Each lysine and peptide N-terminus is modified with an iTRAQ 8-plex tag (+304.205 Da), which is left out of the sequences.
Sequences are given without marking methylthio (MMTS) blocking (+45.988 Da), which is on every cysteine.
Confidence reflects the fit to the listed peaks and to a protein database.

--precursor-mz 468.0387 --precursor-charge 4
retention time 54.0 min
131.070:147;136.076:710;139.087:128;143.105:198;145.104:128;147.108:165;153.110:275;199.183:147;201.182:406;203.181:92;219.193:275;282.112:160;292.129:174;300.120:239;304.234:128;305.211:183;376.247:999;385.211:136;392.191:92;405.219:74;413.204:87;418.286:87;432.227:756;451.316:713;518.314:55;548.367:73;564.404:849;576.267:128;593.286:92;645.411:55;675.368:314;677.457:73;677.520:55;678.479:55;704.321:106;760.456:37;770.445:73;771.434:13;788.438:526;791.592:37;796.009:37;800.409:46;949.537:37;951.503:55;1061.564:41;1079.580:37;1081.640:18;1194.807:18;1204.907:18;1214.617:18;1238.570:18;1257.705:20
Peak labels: 136.076 is imm(Y), 292.129 is int(YQ), 300.120 is int(PSD), 305.211 is cleaved tag, 376.247 is b1+, 413.204 is int(PSDL), 451.316 is y1+, 564.404 is y2+, 576.267 is int(PSDLY), 675.368 is b4+, 704.321 is int(PSDLYQ), 770.445 is b5-H2O+, 788.438 is b5+, 951.503 is b6+, 1061.564 is b7-H2O+, 1079.580 is b7+
Call: APSDLYQIILK
Est. probability: 99%
Molecular formula: C73[13C]14H145N19[15N]2O23; Calculated mass: 1868.1233 Da; Mass error: +1.3 ppm; Cleavages seen: 7 of 10; Neutral mass: 1868.126 Da

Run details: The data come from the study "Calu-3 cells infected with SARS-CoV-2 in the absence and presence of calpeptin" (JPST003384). Sample source (organism): Homo sapiens. Recorded for this sample: strain: Calu-3; material: cells. The digestion used trypsin. The peptides were measured on TripleTOF 5600.